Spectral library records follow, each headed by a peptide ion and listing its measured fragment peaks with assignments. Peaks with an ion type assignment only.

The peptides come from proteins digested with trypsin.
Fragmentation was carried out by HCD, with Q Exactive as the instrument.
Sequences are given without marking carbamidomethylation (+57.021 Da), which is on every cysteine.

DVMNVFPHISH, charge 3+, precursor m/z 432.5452
104.053/0.36 immonium M
110.072/0.14 immonium H
120.081/0.16 immonium F
156.077/0.13 y1
186.124/0.17 int NV-CO
187.108/1.00 a2
214.119/0.07 int NV
215.103/0.12 b2
223.155/0.04 int HI-CO
225.098/0.03 y2-H2O
235.119/0.24 int PH
243.109/0.10 y2
246.091/0.31 int MN
247.130/0.06 y4^2
251.150/0.05 int HI
295.656/0.09 y5^2
345.159/0.07 int VMN
348.203/0.05 int PHI
356.193/0.07 y3
369.190/0.04 y6^2
435.235/0.03 int PHIS
493.252/0.06 y4
590.305/0.14 y5
737.373/0.03 y6
Reliability: 99%

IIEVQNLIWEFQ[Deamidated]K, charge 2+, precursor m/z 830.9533
120.081/0.37 immonium F
129.102/0.22 y1-H2O
130.086/0.10 y1-NH3
147.113/0.18 y1
159.092/0.14 immonium W
199.181/1.00 a2
201.123/0.16 int EV-CO
211.108/0.08 int EV-H2O
215.139/0.09 int IE-CO
227.176/0.73 b2
228.134/0.14 int VQ
229.119/0.08 int EV
243.109/0.07 int QN
243.134/0.21 int IE
258.145/0.11 y2-H2O
276.155/0.07 y2
316.130/0.10 int WE
341.219/0.10 int NLI
356.193/0.08 int QNL
356.218/0.33 b3
423.224/0.18 y3
552.266/0.17 y4
595.304/0.09 y9-NH3^2
738.346/0.27 y5
851.431/0.13 y6
1078.559/0.08 y8
Reliability: 99%